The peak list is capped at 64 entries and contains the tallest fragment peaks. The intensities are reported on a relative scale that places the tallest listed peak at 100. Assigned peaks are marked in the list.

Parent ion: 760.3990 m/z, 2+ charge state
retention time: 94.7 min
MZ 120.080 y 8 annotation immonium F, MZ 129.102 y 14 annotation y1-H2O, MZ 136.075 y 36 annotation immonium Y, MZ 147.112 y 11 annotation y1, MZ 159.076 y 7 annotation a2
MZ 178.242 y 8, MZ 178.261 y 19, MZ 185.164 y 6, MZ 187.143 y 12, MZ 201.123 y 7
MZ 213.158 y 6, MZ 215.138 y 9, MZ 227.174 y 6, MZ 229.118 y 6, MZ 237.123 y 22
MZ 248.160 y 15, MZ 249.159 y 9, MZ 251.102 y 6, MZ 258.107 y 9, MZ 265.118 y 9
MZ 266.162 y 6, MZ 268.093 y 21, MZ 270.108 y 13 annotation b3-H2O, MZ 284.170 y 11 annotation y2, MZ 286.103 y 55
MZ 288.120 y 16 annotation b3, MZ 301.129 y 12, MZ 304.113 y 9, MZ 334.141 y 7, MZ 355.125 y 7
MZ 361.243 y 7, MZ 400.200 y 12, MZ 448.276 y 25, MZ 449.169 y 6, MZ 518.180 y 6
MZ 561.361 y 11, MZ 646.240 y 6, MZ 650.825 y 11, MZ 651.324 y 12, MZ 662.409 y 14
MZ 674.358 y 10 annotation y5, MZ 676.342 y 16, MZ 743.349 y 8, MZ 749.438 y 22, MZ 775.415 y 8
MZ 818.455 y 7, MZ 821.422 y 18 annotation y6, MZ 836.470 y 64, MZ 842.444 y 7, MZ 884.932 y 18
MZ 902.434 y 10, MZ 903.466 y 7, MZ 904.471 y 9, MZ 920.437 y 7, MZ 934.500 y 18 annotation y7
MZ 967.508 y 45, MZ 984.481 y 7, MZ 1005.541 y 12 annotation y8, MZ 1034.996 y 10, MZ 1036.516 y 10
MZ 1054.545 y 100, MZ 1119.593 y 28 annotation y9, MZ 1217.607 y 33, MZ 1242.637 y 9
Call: DATLNALFYNIHK
Conf.: 0.99
Modified residues: none
Formula: C70H106N18O20
Monoisotopic mass: 1518.7831 Da
Intensity explained: 21%
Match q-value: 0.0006
Residues the ladder does not order: D1-T3, Y9-I11

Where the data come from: Sample conditions: organism: Saccharomyces cerevisiae. The protease here was trypsin. Fragmentation used: HCD.